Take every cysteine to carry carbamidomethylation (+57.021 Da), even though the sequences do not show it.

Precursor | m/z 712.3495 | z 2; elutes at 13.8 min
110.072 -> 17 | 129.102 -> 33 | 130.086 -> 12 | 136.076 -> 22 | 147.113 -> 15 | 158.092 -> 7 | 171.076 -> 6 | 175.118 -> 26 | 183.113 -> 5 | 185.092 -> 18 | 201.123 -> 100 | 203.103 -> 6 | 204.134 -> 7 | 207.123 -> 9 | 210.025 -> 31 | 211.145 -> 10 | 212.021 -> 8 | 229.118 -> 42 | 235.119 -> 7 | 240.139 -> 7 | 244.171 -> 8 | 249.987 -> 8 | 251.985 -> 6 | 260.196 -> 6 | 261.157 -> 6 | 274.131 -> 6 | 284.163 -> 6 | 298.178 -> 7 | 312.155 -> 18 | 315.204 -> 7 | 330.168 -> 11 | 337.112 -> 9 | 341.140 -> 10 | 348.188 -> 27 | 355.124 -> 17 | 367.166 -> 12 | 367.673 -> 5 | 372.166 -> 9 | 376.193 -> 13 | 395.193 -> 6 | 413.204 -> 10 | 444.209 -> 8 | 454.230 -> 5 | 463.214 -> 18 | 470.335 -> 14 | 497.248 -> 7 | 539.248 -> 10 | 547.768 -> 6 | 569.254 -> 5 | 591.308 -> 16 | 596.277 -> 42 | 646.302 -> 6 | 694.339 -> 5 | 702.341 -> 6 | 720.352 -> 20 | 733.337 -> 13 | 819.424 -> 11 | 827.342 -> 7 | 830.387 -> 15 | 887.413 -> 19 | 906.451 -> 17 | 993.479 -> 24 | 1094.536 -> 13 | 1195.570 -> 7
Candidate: DLTTSSVEKDSGGK
Posterior probability: 0.99
Mods: none | Formula: C57H98N16O26 | Calculated mass: 1422.6838 Da | Precursor mass error: +0.4 ppm | Matched intensity: 51% | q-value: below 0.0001 | From protein: Microtubule-associated protein 1B (Map1b, P14873) | Position in protein: 1846-1859 | Species: Mus musculus | Order not fixed by the main ion series: D1-L2
Fragment assignments: {"147.113": "y1", "204.134": "y2", "261.157": "y3", "348.188": "y4", "463.214": "y5", "591.308": "y6", "720.352": "y7", "819.424": "y8", "906.451": "y9", "993.479": "y10", "497.248": "y10++", "1094.536": "y11", "547.768": "y11++", "1195.570": "y12", "229.118": "b2", "330.168": "b3", "129.102": "y1-H2O", "130.086": "y1-NH3", "702.341": "y7-H2O", "539.248": "y11-NH3++", "312.155": "b3-H2O", "413.204": "b4-H2O", "201.123": "a2", "185.092": "int TT-H2O", "203.103": "int TT"}

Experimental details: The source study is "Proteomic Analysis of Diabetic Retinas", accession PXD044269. The biological source of the sample is Mus musculus. Sample conditions: strain: C57BL/6J; material: retina; extract: global proteome (no glycan enrichment). The peptides come from proteins digested with trypsin. The spectra come from LTQ Orbitrap Velos, and fragmentation was by HCD.